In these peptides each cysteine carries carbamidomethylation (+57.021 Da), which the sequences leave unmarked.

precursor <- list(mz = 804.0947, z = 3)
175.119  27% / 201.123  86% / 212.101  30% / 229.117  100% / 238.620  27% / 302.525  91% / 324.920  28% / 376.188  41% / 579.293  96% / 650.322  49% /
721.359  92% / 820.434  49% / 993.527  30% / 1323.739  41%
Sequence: VEFAPTLPISSYITAVAAGPYSR (fairly high, 90%)
Modified residues: none
Formula: C112H172N26O33
Calculated mass: 2409.2580 Da
Error: +1.8 ppm
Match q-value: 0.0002
Observed mass: 2409.262 Da
Residues the ladder does not order: V1-E2, A4-A15, G19-S22
Fragment matches:
* 175.119 = y1
* 201.123 = a2
* 229.117 = b2
* 376.188 = b3
* 579.293 = y5
* 650.322 = y6
* 721.359 = y7
* 820.434 = y8

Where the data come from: Sample origin: Microbacterium sp. Proteins were separated by SDS-PAGE, gel bands were excised and digested with trypsin, and peptides were analysed by nanoLC-MS/MS with a 180-min gradient on a Q Exactive HF. Recorded for this sample: strain: HG3. Protein digestion was performed with trypsin. The instrument used was Q Exactive HF.